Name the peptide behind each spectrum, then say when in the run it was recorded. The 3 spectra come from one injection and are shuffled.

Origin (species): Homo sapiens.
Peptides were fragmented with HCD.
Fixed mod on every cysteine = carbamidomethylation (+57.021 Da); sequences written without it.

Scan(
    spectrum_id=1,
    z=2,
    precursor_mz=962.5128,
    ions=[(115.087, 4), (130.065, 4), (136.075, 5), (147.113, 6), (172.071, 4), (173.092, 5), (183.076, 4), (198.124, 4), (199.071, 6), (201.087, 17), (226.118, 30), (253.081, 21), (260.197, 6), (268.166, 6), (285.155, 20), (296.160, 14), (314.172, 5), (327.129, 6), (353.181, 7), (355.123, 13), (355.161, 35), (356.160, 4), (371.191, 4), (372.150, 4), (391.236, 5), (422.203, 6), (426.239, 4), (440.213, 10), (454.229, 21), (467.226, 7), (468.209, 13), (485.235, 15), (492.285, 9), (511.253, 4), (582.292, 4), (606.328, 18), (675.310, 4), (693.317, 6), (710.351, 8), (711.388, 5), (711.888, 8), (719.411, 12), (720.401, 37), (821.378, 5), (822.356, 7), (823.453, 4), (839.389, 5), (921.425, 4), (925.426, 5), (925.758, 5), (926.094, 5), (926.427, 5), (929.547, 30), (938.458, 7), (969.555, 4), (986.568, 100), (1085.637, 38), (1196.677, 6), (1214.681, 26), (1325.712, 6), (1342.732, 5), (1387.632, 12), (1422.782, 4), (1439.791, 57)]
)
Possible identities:
#1 EALGNPQEVGPLLNTMIK	99%
Labelled peaks:
- y1+, 147.113
- int. GN, 172.071
- a2+, 173.092
- b2-H2O+, 183.076
- int. PQ-CO, 198.124
- b2+, 201.087
- int. PQ, 226.118
- y2+, 260.197
- int. GPL, 268.166
- int. LGN, 285.155
- b3-H2O+, 296.160
- b3+, 314.172
- b4-H2O+, 353.181
- int. PQE, 355.161
- b4+, 371.191
- y3+, 391.236
- int. PQEV, 454.229
- b5-H2O+, 467.226
- b5-NH3+, 468.209
- b5+, 485.235
- y4+, 492.285
- int. PQEVG, 511.253
- b6+, 582.292
- y5+, 606.328
- b7-NH3+, 693.317
- b7+, 710.351
- y13-H2O++, 711.388
- y13-NH3++, 711.888
- y6+, 719.411
- y13++, 720.401
- b8-H2O+, 821.378
- b8-NH3+, 822.356
- b8+, 839.389
- b9-NH3+, 921.425
- y8+, 929.547
- b9+, 938.458
- y9+, 986.568
- y10+, 1085.637
- y11-H2O+, 1196.677
- y11+, 1214.681
- y12-NH3+, 1325.712
- y12+, 1342.732
- y13+, 1439.791
tR = 53.4 min

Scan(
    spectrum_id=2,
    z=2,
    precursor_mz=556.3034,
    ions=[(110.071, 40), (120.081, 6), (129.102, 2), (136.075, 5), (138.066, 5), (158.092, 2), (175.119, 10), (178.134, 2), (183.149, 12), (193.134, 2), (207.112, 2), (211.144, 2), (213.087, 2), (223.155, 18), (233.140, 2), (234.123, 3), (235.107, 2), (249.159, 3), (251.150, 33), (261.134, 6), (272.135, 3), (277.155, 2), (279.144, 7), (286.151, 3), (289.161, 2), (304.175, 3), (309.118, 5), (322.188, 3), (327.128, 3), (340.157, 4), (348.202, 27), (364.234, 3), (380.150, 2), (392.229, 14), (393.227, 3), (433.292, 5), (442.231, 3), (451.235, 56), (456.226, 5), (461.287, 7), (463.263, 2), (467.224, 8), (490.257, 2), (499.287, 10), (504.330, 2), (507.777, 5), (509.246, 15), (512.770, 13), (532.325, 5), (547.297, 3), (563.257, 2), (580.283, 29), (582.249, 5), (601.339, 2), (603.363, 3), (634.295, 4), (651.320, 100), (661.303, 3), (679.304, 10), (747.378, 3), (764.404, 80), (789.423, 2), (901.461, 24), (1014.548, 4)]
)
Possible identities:
#1 PLHLAAGYNR	99%
Labelled peaks:
- imm. H, 110.071
- imm. Y, 136.075
- y1-NH3+, 158.092
- y1+, 175.119
- a2+, 183.149
- b2-H2O+, 193.134
- b2+, 211.144
- int. LH-CO, 223.155
- int. LH, 251.150
- y2-NH3+, 272.135
- y2+, 289.161
- int. HLA, 322.188
- b3+, 348.202
- int. LHL, 364.234
- int. HLAA, 393.227
- a4+, 433.292
- y8++, 451.235
- b4+, 461.287
- a5+, 504.330
- y9++, 507.777
- y4+, 509.246
- b5+, 532.325
- p-H2O++, 547.297
- y5-NH3+, 563.257
- y5+, 580.283
- b6+, 603.363
- y6-NH3+, 634.295
- y6+, 651.320
- y7-NH3+, 747.378
- y7+, 764.404
- y8+, 901.461
- y9+, 1014.548
tR = 34.0 min

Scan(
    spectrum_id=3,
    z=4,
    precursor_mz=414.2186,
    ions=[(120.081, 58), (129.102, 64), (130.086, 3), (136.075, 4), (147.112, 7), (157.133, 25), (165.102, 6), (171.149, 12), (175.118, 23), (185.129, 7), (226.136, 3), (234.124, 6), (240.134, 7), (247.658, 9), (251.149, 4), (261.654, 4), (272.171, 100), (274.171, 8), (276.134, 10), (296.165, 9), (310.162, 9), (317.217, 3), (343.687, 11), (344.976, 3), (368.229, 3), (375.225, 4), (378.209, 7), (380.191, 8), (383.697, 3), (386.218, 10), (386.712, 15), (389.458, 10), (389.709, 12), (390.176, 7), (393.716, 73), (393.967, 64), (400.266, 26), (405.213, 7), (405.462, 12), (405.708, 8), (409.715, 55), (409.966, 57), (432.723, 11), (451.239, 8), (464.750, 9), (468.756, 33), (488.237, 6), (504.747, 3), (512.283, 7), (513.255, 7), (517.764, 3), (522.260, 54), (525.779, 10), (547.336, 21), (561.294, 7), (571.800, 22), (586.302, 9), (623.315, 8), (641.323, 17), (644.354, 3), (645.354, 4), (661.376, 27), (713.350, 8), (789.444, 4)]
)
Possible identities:
#1 EKKM(ox)ANFQNFKPR	99%
Labelled peaks:
- imm. F, 120.081
- y1+, 175.118
- b2-H2O+, 240.134
- y2+, 272.171
- y4++, 274.171
- int. FQ, 276.134
- b3-H2O+, 368.229
- y6-NH3++, 386.712
- int. NFQ, 390.176
- y3+, 400.266
- p-H2O++++, 409.715
- p-NH3++++, 409.966
- y7++, 468.756
- b8-H2O++, 488.237
- y8++, 525.779
- y4+, 547.336
- y9++, 561.294
- b5-H2O+, 586.302
- y5-NH3+, 644.354
- y5+, 661.376
tR = 27.7 min